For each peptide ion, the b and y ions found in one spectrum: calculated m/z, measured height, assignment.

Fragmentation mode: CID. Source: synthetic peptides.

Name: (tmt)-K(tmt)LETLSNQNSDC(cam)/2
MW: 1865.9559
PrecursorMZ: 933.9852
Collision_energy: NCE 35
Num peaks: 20
294.075 1 y2
495.150 2 y4
565.863 4 b6 2+
587.428 12 b1
623.209 13 y5
686.914 17 b8 2+
700.512 6 b2
737.252 3 y6
743.935 40 b9 2+
787.451 23 b10 2+
824.284 5 y7
829.555 22 b3
844.965 100 b11 2+
1038.416 3 y9
1043.687 25 b5
1130.719 12 b6
1244.761 10 b7
1280.542 2 y11
1372.820 10 b8
1486.863 2 b9

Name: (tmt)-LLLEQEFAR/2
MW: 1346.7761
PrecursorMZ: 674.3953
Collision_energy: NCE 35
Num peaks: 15
246.156 3 y2
343.254 64 b1
393.224 47 y3
456.338 64 b2
522.267 7 y4
569.422 64 b3
650.326 74 y5
698.465 83 b4
779.368 38 y6
826.524 32 b5
892.452 68 y7
955.566 94 b6
1005.536 100 y8
1102.635 25 b7
1173.672 28 b8

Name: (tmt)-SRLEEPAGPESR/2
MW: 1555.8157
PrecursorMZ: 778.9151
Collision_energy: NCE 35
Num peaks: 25
262.151 24 y2
317.202 2 b1
471.266 2 b6 2+
473.303 9 b2
488.246 4 y4
506.785 1 b7 2+
535.296 2 b8 2+
545.268 7 y5
583.822 1 b9 2+
586.387 6 b3
616.305 2 y6
620.818 3 y11 2+
648.343 12 b10 2+
691.859 14 b11 2+
713.358 100 y7
715.430 46 b4
842.400 29 y8
844.473 72 b5
971.443 4 y9
1012.562 9 b7
1069.584 7 b8
1084.527 15 y10
1166.637 1 b9
1295.679 46 b10
1382.711 9 b11

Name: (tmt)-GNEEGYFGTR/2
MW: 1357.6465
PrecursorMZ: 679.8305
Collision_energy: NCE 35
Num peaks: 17
276.167 3 y2
287.192 10 b1
333.188 6 y3
401.235 22 b2
480.257 14 y4
530.277 63 b3
643.320 9 y5
659.320 98 b4
700.341 100 y6
716.341 49 b5
829.384 61 y7
879.405 99 b6
958.427 14 y8
1026.473 51 b7
1072.469 13 y9
1083.495 26 b8
1184.542 30 b9

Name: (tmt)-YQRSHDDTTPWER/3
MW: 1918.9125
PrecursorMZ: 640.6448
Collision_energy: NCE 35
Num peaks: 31
304.162 2 y2
339.200 8 b3 2+
382.716 6 b4 2+
393.234 5 b1
451.246 15 b5 2+
452.712 2 y7 2+
490.241 2 y3
508.759 66 b6 2+
521.292 8 b2
566.273 100 b7 2+
578.755 3 y9 2+
587.294 20 y4
616.797 9 b8 2+
622.271 13 y10 2+
667.320 15 b9 2+
677.393 3 b3
688.341 8 y5
700.321 1 y11 2+
715.847 2 b10 2+
764.425 5 b4
789.389 71 y6
808.886 21 b11 2+
873.408 57 b12 2+
901.484 1 b5
904.416 41 y7
1016.511 2 b6
1019.443 11 y8
1131.538 2 b7
1156.502 3 y9
1243.534 2 y10
1333.633 1 b9

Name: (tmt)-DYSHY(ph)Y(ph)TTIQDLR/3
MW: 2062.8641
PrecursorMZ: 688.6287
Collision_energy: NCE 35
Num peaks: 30
288.203 51 y2
345.197 10 b1
366.679 9 b4 2+
373.214 1 y6 2+
403.230 5 y3
423.738 2 y7 2+
488.194 19 b5 2+
508.260 7 b2
531.289 16 y4
545.252 5 y8 2+
595.292 12 b3
609.709 29 b6 2+
644.373 35 y5
660.233 30 b7 2+
666.767 46 y9 2+
710.757 8 b8 2+
732.351 17 b4
735.297 9 y10 2+
745.420 14 y6
767.299 4 b9 2+
778.813 5 y11 2+
831.328 12 b10 2+
846.468 13 y7
860.344 11 y12 2+
888.841 100 b11 2+
945.383 7 b12 2+
975.381 2 b5
1089.498 7 y8
1218.411 10 b6
1332.527 3 y9